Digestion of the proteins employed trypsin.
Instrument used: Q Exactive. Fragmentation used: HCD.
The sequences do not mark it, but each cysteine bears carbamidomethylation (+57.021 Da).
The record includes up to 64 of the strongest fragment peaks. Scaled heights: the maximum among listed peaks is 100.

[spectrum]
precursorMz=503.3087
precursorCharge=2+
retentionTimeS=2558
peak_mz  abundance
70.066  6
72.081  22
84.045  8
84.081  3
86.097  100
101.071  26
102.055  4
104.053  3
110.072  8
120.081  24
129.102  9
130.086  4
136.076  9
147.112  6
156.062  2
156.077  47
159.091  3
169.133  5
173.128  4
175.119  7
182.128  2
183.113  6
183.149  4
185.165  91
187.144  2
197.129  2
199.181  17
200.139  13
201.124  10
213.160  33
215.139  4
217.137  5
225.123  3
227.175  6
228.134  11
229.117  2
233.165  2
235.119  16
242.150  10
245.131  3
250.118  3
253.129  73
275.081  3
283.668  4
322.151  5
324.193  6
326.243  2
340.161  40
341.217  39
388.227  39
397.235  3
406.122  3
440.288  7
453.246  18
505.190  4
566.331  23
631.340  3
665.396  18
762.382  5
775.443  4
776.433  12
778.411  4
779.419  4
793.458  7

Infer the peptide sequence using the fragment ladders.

For the precursor at m/z 503.3087 in charge state 2+, the neutral mass is 1004.603 Da.

Here is the y series, read from the C-terminus and starting from water plus a proton (19.018):
y1 156.077: +137.059 = H
y2 253.129: +97.052 = P
y3 340.161: +87.032 = S
y4 453.246: +113.085 = L/I
y5 566.331: +113.085 = L/I
y6 665.396: +99.065 = V
y7 793.458: +128.062 = Q
From the last y ion to the intact peptide (MH+): 212.15 = maybe L/I + V; order not shown

The b series is read from the N-terminus and starts from a proton (1.007):
b2 213.160: +212.153 = maybe L/I + V; order not shown
b3 341.217: +128.057 = Q
b4 440.288: +99.071 = V

The steps fix {212.153}QVLLSPH, where a mass stands for residues that they leave open. L stands for leucine or isoleucine, which have the same mass.

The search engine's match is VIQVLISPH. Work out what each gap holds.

- VI: calculated 212.152, observed 212.153
Its calculated mass is 1004.602 Da, and the precursor gives 1004.603.

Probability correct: 99%
Fragment matches: 86.097 imm. L/I, 185.165 a2, 253.129 y2, 156.077 y1, 340.161 y3, 388.227 y7-H2O(2+), 341.217 b3, 213.160 b2, 101.071 imm. Q, 566.331 y5, 72.081 imm. V, 665.396 y6, 453.246 y4, 199.181 internal LI-CO, 235.119 y2-H2O, 200.139 internal QV-CO, 776.433 y7-NH3, 228.134 internal QV, 242.150 internal IQ, 201.124 internal IS, 110.072 imm. H, 84.045 imm. Q-NH3, 440.288 b4, 793.458 y7, 183.113 internal IS-H2O, 70.066 imm. P, 324.193 b3-NH3, 227.175 internal LI, 322.151 y3-H2O, 283.668 y5(2+), 173.128 internal IS-CO, 775.443 y7-H2O, 397.235 y7(2+), 326.243 internal VLI